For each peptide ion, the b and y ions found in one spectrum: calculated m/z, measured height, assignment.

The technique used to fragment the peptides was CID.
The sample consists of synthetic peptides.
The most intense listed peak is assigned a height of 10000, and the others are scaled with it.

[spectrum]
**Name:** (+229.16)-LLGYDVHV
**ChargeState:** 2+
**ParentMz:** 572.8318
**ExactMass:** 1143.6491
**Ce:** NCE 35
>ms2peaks
255.145	2100 <y2>
343.254	300 <b1>
354.214	3101 <y3>
456.338	300 <b2>
514.292	10000 <b7(2+)>
676.423	200 <b4>
689.325	100 <y6>
791.450	8501 <b5>
802.409	200 <y7>
890.518	7202 <b6>

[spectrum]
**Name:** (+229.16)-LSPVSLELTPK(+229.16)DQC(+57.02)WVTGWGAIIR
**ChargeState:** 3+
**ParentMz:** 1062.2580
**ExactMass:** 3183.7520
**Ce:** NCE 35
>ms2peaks
343.254	1384 <b1>
401.287	308 <y3>
430.286	1846 <b2>
472.324	154 <y4>
527.339	308 <b3>
529.346	615 <y5>
626.407	1230 <b4>
713.440	1077 <b5>
715.425	461 <y6>
772.446	1384 <y7>
781.383	308 <y13(2+)>
812.508	308 <b11(2+)>
826.524	1230 <b6>
870.021	10000 <b12(2+)>
873.494	1846 <y8>
934.051	615 <b13(2+)>
955.566	3538 <b7>
960.012	615 <y14(2+)>
972.562	1077 <y9>
1008.538	8770 <y15(2+)>
1014.066	2000 <b14(2+)>
1068.650	1384 <b8>
1107.106	769 <b15(2+)>
1115.604	2769 <y17(2+)>
1156.640	1692 <b16(2+)>
1158.642	1230 <y10>
1169.698	2153 <b9>
1180.125	769 <y18(2+)>
1207.164	1077 <b17(2+)>
1235.674	1077 <b18(2+)>
1236.667	1230 <y19(2+)>
1280.183	1077 <y20(2+)>
1318.672	769 <y11>
1328.714	769 <b19(2+)>
1329.717	1230 <y21(2+)>
1357.225	923 <b20(2+)>
1378.244	5693 <y22(2+)>
1392.743	1230 <b21(2+)>
1421.760	5078 <y23(2+)>
1446.731	5229 <y12>
1449.285	2615 <b22(2+)>
1505.827	1538 <b23(2+)>
1561.758	1230 <y13>

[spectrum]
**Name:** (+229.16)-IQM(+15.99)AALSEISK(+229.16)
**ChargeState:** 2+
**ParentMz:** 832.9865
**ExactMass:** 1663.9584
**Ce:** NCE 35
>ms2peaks
343.254	3999 <b1>
376.276	3999 <y1>
463.308	4500 <y2>
471.313	2500 <b2>
576.392	3999 <y3>
618.348	1500 <b3>
689.385	1500 <b4>
705.434	2000 <y4>
760.422	2500 <b5>
792.466	10000 <y5>
873.507	2500 <b6>
905.551	3000 <y6>
960.539	1000 <b7>
976.588	2500 <y7>
1047.625	2500 <y8>
1089.581	3000 <b8>
1194.660	2000 <y9>
1202.665	2000 <b9>
1289.697	2000 <b10>
1322.719	2000 <y10>

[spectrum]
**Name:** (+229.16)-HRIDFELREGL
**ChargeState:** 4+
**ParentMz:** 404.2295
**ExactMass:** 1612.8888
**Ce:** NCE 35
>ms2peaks
132.102	100 <y1>
189.123	100 <y2>
251.152	300 <b4(3+)>
294.179	400 <y5(2+)>
300.175	400 <b5(3+)>
318.166	300 <y3>
343.189	3701 <b6(3+)>
367.229	100 <b1>
376.224	600 <b4(2+)>
380.884	300 <b7(3+)>
432.917	3000 <b8(3+)>
449.758	400 <b5(2+)>
474.267	1100 <y4>
475.932	800 <b9(3+)>
489.748	500 <y8(2+)>
494.939	10000 <b10(3+)>
514.280	2000 <b6(2+)>
587.351	1300 <y5>

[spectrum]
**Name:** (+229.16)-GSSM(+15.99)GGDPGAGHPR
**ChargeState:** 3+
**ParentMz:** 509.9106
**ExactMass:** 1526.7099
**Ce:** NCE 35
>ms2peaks
175.119	200 <y1>
233.630	100 <y4(2+)>
272.172	800 <y2>
297.659	100 <y6(2+)>
346.185	10000 <y7(2+)>
403.699	300 <y8(2+)>
409.231	300 <y3>
432.210	300 <y9(2+)>
460.720	200 <y10(2+)>
461.256	300 <b3>
466.252	900 <y4>
537.289	500 <y5>
594.311	1000 <y6>
608.291	700 <b4>
628.780	1000 <b12(2+)>
665.313	100 <b5>
677.306	100 <b13(2+)>
691.363	1899 <y7>
722.334	300 <b6>
806.390	100 <y8>
837.361	3701 <b7>

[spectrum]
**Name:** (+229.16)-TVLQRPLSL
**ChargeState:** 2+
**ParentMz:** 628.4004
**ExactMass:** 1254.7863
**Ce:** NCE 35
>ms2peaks
219.134	700 <y2>
331.218	3899 <b1>
332.218	400 <y3>
413.761	400 <y7(2+)>
414.269	10000 <b5(2+)>
429.271	2600 <y4>
430.286	5498 <b2>
462.795	700 <b6(2+)>
463.295	300 <y8(2+)>
519.337	3899 <b7(2+)>
543.370	6602 <b3>
562.853	7500 <b8(2+)>
585.372	2200 <y5>
671.429	5400 <b4>
713.430	2900 <y6>
826.515	6201 <y7>
827.530	4600 <b5>
925.583	6201 <y8>
1037.667	200 <b7>

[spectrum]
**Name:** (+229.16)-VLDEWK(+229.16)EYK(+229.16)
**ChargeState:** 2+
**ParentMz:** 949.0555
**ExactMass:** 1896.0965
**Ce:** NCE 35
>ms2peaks
329.239	1500 <b1>
376.276	1600 <y1>
442.323	1200 <b2>
513.323	300 <y4(2+)>
539.339	3101 <y2>
557.350	7700 <b3>
606.363	2500 <y5(2+)>
615.368	400 <b6(2+)>
668.382	1899 <y3>
670.884	10000 <y6(2+)>
679.890	1400 <b7(2+)>
686.392	2500 <b4>
728.398	1100 <y7(2+)>
761.421	900 <b8(2+)>
784.940	2200 <y8(2+)>
872.472	3601 <b5>
1025.640	2000 <y4>
1211.719	3000 <y5>
1229.729	1600 <b6>
1340.761	6802 <y6>
1358.772	2900 <b7>
1455.788	2000 <y7>
1521.835	1500 <b8>
1568.872	2600 <y8>

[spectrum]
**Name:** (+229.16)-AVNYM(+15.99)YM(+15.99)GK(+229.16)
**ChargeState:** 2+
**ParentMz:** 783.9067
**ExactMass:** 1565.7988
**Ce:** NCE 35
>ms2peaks
301.207	2000 <b1>
372.202	1000 <y4(2+)>
376.276	1400 <y1>
400.276	2100 <b2>
433.297	1200 <y2>
445.719	400 <y5(2+)>
514.319	1801 <b3>
527.251	200 <y6(2+)>
580.333	500 <y3>
584.272	100 <y7(2+)>
633.807	300 <y8(2+)>
677.382	1801 <b4>
743.396	10000 <y4>
824.417	1200 <b5>
890.431	700 <y5>
987.481	900 <b6>
1053.495	1000 <y6>
1134.516	800 <b7>
1167.538	1899 <y7>
1191.538	300 <b8>
1266.606	1200 <y8>

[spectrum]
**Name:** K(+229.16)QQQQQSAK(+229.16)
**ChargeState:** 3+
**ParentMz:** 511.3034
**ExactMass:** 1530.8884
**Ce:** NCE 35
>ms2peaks
243.666	100 <b2(2+)>
307.695	500 <b3(2+)>
331.705	500 <y4(2+)>
371.724	1300 <b4(2+)>
376.276	3000 <y1>
395.735	1200 <y5(2+)>
435.753	5098 <b5(2+)>
447.313	3201 <y2>
459.764	900 <y6(2+)>
486.324	2200 <b2>
499.783	10000 <b6(2+)>
523.793	800 <y7(2+)>
534.345	5298 <y3>
543.299	2200 <b7(2+)>
578.817	3201 <b8(2+)>
614.382	1400 <b3>
662.403	2100 <y4>
742.441	1200 <b4>
790.462	700 <y5>
870.500	500 <b5>

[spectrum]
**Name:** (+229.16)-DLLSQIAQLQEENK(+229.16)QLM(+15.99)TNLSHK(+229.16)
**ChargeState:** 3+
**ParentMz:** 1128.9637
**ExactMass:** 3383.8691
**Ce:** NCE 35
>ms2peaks
345.197	2856 <b1>
376.276	4285 <y1>
458.281	2856 <b2>
513.335	2856 <y2>
571.365	4285 <b3>
600.367	2856 <y3>
658.397	2856 <b4>
713.451	1428 <y4>
786.456	5713 <b5>
827.494	1428 <y5>
894.514	1428 <y11(2+)>
899.540	5713 <b6>
928.541	4285 <y6>
959.035	2856 <y12(2+)>
970.577	4285 <b7>
1023.556	1428 <y13(2+)>
1035.086	2856 <b14(2+)>
1075.577	1428 <y7>
1087.586	1428 <y14(2+)>
1098.636	8569 <b8>
1155.657	5713 <b16(2+)>
1208.157	1428 <y16(2+)>
1211.720	10000 <b9>
1243.676	5713 <y17(2+)>
1300.218	1428 <y18(2+)>
1336.720	1428 <b19(2+)>
1339.778	1428 <b10>
1407.763	4285 <y20(2+)>
1436.778	1428 <b21(2+)>
1464.305	1428 <y21(2+)>
1468.821	1428 <b11>
1505.308	1428 <b22(2+)>
1520.847	2856 <y22(2+)>
1597.864	1428 <b12>

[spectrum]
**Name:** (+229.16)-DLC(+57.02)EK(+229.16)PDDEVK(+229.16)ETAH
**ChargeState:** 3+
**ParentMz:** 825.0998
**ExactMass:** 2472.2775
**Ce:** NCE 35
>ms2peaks
345.197	919 <b1>
457.204	204 <y4>
458.281	408 <b2>
521.790	306 <y7(2+)>
552.810	2142 <b5(2+)>
579.304	204 <y8(2+)>
601.336	204 <b6(2+)>
618.312	408 <b3>
636.817	102 <y9(2+)>
658.850	9897 <b7(2+)>
685.344	612 <y10(2+)>
716.363	10000 <b8(2+)>
747.354	1735 <b4>
780.884	2041 <b9(2+)>
814.462	408 <y5>
830.419	306 <b10(2+)>
863.972	1531 <y11(2+)>
913.530	714 <y6>
928.494	306 <y12(2+)>
1009.048	816 <b11(2+)>
1042.573	2551 <y7>
1065.051	1938 <y14(2+)>
1073.569	714 <b12(2+)>
1104.612	510 <b5>
1124.093	919 <b13(2+)>
1157.600	3264 <y8>
1159.611	5815 <b14(2+)>
1272.627	102 <y9>
1316.692	408 <b7>
1369.680	816 <y10>
1431.719	306 <b8>

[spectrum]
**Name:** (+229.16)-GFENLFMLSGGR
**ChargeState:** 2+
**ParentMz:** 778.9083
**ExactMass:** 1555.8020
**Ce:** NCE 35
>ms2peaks
287.192	1500 <b1>
289.162	700 <y3>
376.194	3701 <y4>
434.260	2500 <b2>
440.739	100 <y8(2+)>
489.278	2500 <y5>
562.282	500 <y10(2+)>
563.303	6499 <b3>
620.318	3201 <y6>
635.816	300 <y11(2+)>
677.346	7202 <b4>
767.387	3601 <y7>
790.430	7402 <b5>
880.471	3101 <y8>
937.498	10000 <b6>
994.514	8501 <y9>
1068.539	8701 <b7>
1123.556	3301 <y10>
1181.623	6099 <b8>
1268.655	2300 <b9>
1270.625	2500 <y11>
1325.676	700 <b10>
1382.698	3301 <b11>

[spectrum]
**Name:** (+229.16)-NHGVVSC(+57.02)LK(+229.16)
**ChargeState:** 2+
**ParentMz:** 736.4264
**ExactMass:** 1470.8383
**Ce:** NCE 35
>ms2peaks
344.213	4099 <b1>
368.719	200 <b5(2+)>
376.276	5698 <y1>
481.272	3501 <b2>
489.360	3899 <y2>
492.250	100 <b7(2+)>
538.294	4199 <b3>
548.792	500 <b8(2+)>
564.823	1801 <y8(2+)>
637.362	10000 <b4>
649.390	3799 <y3>
823.462	300 <b6>
835.491	8701 <y5>
934.559	2600 <y6>
983.493	600 <b7>
991.581	8999 <y7>
1096.577	1600 <b8>
1128.640	4199 <y8>

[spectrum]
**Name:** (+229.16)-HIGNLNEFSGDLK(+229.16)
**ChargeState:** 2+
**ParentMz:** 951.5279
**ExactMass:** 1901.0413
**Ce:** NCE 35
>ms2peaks
367.229	2534 <b1>
376.276	2534 <y1>
480.313	3201 <b2>
489.360	10000 <y2>
512.779	133 <y7(2+)>
537.335	667 <b3>
569.801	933 <y8(2+)>
604.387	400 <y3>
626.343	133 <y9(2+)>
649.838	133 <b10(2+)>
651.378	1466 <b4>
661.408	667 <y4>
683.364	267 <y10(2+)>
707.352	267 <b11(2+)>
748.440	1733 <y5>
764.462	1733 <b5>
768.417	400 <y12(2+)>
878.505	2000 <b6>
895.509	3333 <y6>
1007.547	2400 <b7>
1024.551	1200 <y7>
1138.594	2800 <y8>
1154.616	933 <b8>
1241.648	400 <b9>
1251.678	933 <y9>
1298.669	533 <b10>
1365.721	667 <y10>
1413.696	8535 <b11>
1422.743	4133 <y11>
1526.780	1200 <b12>
1535.827	2800 <y12>